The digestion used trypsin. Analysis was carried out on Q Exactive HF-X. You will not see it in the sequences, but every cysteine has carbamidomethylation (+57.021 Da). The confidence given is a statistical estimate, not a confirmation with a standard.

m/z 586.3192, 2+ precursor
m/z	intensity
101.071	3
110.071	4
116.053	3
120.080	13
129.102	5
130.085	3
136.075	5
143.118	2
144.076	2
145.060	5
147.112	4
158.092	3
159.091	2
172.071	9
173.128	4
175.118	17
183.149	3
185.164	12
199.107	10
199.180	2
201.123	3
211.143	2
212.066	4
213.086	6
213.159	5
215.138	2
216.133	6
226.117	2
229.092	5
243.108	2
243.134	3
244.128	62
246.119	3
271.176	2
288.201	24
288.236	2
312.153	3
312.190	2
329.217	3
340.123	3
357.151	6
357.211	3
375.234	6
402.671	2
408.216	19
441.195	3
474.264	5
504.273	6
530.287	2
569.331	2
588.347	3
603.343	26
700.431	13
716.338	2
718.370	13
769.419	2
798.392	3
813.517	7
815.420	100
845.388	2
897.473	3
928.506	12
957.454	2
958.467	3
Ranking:
1. SGVLPDVESLR, probability 0.99
Calculated mass: 1170.6245 Da
Error: -0.5 ppm
Matched intensity: 70%
Cleavages seen: 9 of 10
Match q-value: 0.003
Observed mass: 1170.624 Da
Assigned peaks:
145.060 b2
158.092 y1-NH3
173.128 int. SL-CO
175.118 y1
183.149 int. LP-CO
185.164 int. VL-CO
201.123 int. SL
211.143 int. LP
213.086 int. PD
213.159 int. VL
216.133 a3
226.117 b3-H2O
244.128 b3
271.176 y2-NH3
288.201 y2
312.153 int. PDV
329.217 a4
357.211 b4
375.234 y3
408.216 y7^2+
441.195 int. PDVE
504.273 y4
603.343 y5
718.370 y6
798.392 y7-NH3
815.420 y7
928.506 y8